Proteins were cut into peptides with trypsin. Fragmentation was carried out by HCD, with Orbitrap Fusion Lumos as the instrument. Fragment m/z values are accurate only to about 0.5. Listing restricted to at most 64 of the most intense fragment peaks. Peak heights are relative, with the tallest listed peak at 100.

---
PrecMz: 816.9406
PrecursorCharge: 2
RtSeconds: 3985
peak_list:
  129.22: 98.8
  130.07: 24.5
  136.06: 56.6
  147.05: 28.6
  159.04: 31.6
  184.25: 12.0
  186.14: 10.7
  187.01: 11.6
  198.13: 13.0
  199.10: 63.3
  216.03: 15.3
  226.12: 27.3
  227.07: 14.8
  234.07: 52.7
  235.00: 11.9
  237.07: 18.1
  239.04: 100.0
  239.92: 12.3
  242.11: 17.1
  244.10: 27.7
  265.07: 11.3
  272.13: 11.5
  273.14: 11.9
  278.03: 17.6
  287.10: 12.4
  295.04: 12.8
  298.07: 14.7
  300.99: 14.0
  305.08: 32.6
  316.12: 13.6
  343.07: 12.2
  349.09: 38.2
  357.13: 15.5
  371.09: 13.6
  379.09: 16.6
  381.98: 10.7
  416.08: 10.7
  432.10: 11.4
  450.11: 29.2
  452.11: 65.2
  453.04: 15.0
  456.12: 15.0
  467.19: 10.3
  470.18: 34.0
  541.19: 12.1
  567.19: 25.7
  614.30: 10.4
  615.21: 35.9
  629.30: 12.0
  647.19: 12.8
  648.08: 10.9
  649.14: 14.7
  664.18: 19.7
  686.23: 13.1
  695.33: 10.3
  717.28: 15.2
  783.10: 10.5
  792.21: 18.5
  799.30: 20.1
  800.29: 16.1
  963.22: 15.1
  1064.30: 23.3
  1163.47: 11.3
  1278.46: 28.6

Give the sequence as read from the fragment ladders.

Precursor record: m/z 816.9406 | charge 2+ | neutral mass 1631.867 Da.

We read the y series from the C-terminus, starting from water plus a proton (19.018):
y1 147.05: +128.03 = K/Q
y2 234.07: +87.02 = S
y3 305.08: +71.01 = A
y4 452.11: +147.03 = F
y5 615.21: +163.10 = Y
y6 686.23: +71.02 = A
y7 800.29: +114.06 = N
y8 963.22: +162.93 = Y
y9 1064.30: +101.08 = T
y10 1163.47: +99.17 = V
y11 1278.46: +114.99 = D
From the last y ion to the intact peptide (MH+): 354.41 = a gap (residues unknown)

The b series goes from the N-terminus, and its starting value is a proton (1.007):
b2 227.07: +226.06 = a gap consistent with E + P, or L/I + L/I
b4 470.18: +243.11 = a gap consistent with D + K/Q, or E + N, or G + W, or R + S

Given the precursor mass, the b ion at 227.07 and the y ion at 1278.46 break bonds that are 128.35 apart: K/Q

Reading, N- to C-terminus: <gap 226.06>(K/Q)DVTYNAYFAS(K/Q) (unresolved stretches are given as masses).

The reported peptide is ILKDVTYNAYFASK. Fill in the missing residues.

226.06: IL, 226.168 by calculation
Calculated mass 1631.856 Da; observed 1631.867 Da.

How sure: 0.99
Fragment assignments: 452.11 [y4] | 199.10 [a2] | 136.06 [immonium Y] | 234.07 [y2] | 615.21 [y5] | 470.18 [b4] | 305.08 [y3] | 147.05 [y1] | 1278.46 [y11] | 1064.30 [y9] | 800.29 [y7] | 216.03 [y2-H2O] | 963.22 [y8] | 453.04 [y4 isotope] | 227.07 [b2] | 686.23 [y6] | 287.10 [y3-H2O] | 541.19 [a5] | 1163.47 [y10]